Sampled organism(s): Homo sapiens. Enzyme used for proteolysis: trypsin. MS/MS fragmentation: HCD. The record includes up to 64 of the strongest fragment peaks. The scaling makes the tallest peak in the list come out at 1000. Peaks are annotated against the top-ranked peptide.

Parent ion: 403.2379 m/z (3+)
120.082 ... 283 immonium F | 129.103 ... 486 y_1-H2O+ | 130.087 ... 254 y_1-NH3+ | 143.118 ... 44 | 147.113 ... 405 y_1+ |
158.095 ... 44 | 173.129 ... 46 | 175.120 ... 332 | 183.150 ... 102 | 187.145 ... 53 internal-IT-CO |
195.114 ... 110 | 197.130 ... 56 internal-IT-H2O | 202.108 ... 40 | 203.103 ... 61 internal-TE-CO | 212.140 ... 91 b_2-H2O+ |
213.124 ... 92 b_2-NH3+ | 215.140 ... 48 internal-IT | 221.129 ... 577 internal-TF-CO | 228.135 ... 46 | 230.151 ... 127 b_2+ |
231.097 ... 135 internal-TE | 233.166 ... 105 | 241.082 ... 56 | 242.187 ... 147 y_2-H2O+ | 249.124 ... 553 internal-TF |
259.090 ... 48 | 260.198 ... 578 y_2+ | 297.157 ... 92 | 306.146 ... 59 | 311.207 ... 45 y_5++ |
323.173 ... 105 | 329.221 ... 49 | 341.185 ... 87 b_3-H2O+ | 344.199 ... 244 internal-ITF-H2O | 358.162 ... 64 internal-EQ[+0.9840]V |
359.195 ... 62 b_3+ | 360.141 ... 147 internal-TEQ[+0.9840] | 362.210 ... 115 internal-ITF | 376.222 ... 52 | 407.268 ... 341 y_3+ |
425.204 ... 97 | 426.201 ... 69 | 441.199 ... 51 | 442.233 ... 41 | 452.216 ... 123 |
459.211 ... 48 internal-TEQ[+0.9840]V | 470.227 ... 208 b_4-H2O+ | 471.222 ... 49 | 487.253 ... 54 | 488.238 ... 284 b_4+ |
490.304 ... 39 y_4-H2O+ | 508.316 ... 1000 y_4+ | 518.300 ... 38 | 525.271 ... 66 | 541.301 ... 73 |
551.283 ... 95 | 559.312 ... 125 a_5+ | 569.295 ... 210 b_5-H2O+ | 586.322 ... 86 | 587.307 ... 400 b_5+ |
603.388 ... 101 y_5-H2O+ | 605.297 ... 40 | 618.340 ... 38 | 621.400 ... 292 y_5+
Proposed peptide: KTEQ[+0.9840]VITFLK (0.99)
Elemental formula: C56H94N12O17
Calculated monoisotopic mass: 1206.6860 Da
Mass error: +4.9 ppm
Matched intensity: 78%
Cleavages seen: 8 of 9
Protein match: Serine/threonine-protein phosphatase 6 regulatory subunit 2 (PPP6R2, O75170)
Location: 135-144
Taxon: Homo sapiens
Neutral mass: 1206.692 Da